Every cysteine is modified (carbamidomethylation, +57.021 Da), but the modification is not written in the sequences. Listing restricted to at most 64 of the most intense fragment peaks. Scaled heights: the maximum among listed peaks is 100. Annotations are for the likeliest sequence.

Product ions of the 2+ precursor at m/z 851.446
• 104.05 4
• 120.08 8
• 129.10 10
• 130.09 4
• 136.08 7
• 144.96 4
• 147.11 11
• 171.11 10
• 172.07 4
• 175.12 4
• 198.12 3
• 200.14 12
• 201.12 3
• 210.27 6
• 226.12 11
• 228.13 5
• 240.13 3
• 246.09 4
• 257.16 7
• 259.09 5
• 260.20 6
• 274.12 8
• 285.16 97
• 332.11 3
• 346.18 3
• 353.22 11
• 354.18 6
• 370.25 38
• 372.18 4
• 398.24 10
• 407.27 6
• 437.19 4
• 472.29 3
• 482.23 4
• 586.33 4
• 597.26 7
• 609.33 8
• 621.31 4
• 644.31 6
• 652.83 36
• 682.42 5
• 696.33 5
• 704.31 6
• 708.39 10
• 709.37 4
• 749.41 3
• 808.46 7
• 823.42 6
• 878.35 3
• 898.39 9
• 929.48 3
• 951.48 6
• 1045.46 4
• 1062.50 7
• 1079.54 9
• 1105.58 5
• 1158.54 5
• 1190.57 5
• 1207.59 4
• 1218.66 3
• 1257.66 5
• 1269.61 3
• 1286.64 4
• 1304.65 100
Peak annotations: 147.11 y1; 260.20 y2; 407.27 y3; 609.33 y5; 708.39 y6; 823.42 y7; 951.48 y8; 1079.54 y9; 1207.59 y10; 1304.65 y11; 652.83 y11²⁺; 709.37 y12²⁺; 171.11 b2; 285.16 b3; 398.24 b4; 129.10 y1-H2O; 130.09 y1-NH3; 1190.57 y10-NH3; 1286.64 y11-H2O; 644.31 y11-NH3²⁺; 257.16 a3; 370.25 a4; 172.07 internal-GN; 198.12 internal-PQ-CO; 200.14 internal-NI-CO; 226.12 internal-PQ; 228.13 internal-NI; 354.18 internal-PQQ; 482.23 internal-PQQQ; 597.26 internal-PQQQD; 696.33 internal-PQQQDV; 120.08 F immonium
Candidates:
1. IGNIPQQQDVSDFLK, 99%
Formula: C75H120N20O25
Calculated mass: 1700.8733 Da
Explained intensity: 75%
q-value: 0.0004
Residues whose order the peaks leave open: I1-G2, S11-D12

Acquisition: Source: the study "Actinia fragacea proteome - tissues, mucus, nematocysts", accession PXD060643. The sample originates from Actinia fragacea. Recorded for this sample: extract: SDT buffer protein extract, trypsin digest. Digestion of the proteins employed trypsin. Run on Q Exactive HF, fragmented with HCD.